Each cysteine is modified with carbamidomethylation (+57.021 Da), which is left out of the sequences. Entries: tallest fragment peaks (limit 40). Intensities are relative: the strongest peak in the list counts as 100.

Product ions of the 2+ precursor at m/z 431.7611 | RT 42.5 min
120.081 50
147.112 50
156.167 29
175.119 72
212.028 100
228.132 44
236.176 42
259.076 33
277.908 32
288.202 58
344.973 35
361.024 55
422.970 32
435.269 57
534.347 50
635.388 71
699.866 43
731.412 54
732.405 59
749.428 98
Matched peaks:
- y1 +R, 175.119
- y2 +L, 288.202
- y3 +F, 435.269
- y5 +TV, 635.388
- y6 +N, 749.428
- b2 +IN, 228.132
- y6-H2O, 731.412
- y6-NH3, 732.405
- imm. F, 120.081
Rank 1: INTVFLR (confident)
PTMs: none
Molecular formula: C40H67N11O10
Calculated monoisotopic mass: 861.5072 Da
Precursor mass error: +0.5 ppm
Intensity explained: 53%
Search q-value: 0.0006
Protein: Zn-dependent protease with chaperone function (L292_3227, S7WRI3)
Location: 64-70
Order not shown by the fragments: T3-V4

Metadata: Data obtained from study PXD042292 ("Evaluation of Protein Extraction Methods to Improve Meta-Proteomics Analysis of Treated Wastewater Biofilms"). Digest: trypsin. The experiment used Q Exactive HF as its mass spectrometer.